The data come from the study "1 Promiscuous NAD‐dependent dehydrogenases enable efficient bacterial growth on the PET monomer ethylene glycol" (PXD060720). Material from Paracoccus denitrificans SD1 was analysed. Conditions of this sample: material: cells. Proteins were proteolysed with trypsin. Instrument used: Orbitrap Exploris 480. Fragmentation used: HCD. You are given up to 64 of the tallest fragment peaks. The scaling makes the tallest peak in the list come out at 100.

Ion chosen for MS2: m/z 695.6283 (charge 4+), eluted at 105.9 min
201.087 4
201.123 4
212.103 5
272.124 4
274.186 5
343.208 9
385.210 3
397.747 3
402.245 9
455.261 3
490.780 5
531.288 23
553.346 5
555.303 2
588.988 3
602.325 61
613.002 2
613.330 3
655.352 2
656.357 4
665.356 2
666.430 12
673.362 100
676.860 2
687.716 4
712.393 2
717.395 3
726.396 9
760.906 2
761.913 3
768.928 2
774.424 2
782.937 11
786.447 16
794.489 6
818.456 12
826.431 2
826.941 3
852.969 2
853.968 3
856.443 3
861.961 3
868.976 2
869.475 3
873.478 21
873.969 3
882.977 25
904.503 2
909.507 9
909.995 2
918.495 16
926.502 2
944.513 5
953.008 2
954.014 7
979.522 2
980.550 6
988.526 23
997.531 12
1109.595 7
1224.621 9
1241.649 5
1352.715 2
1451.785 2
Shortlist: {"SVRPLLQDAEDKVLAEAASIAAEQVR": "99%"}
Mods: none; Formula: C119H203N35O41; Monoisotopic mass: 2778.4876 Da; Bonds covered: 21 of 25; Organism: Paracoccus denitrificans; Precursor neutral mass: 2778.484 Da; Order not fixed by the main ion series: S1-R3, P4-L5, V25-R26
Peak assignments:
  274.186 y2 +VR
  402.245 y3 +Q
  531.288 y4 +E
  602.325 y5 +A
  673.362 y6 +A
  786.447 y7 +I
  873.478 y8 +S
  944.513 y9 +A
  343.208 b3 +SVR
  553.346 b5 +PL
  666.430 b6 +L
  794.489 b7 +Q
  397.747 b7^2
  909.507 b8 +D
  455.261 b8^2
  980.550 b9 +A
  490.780 b9^2
  1109.595 b10 +E
  555.303 b10^2
  1224.621 b11 +D
  1352.715 b12 +K
  676.860 b12^2
  1451.785 b13 +V
  726.396 b13^2
  782.937 b14^2 +L
  818.456 b15^2 +A
  882.977 b16^2 +E
  588.988 b16^3
  918.495 b17^2 +A
  954.014 b18^2 +A
  997.531 b19^2 +S
  665.356 b19^3
  655.352 y6-H2O
  385.210 y7-NH3^2
  926.502 y9-H2O
  717.395 b13-H2O^2
  774.424 b14-NH3^2
  873.969 b16-H2O^2
  988.526 b19-H2O^2
  201.087 int(AE)
  201.123 int(SI)
  272.124 int(AEA)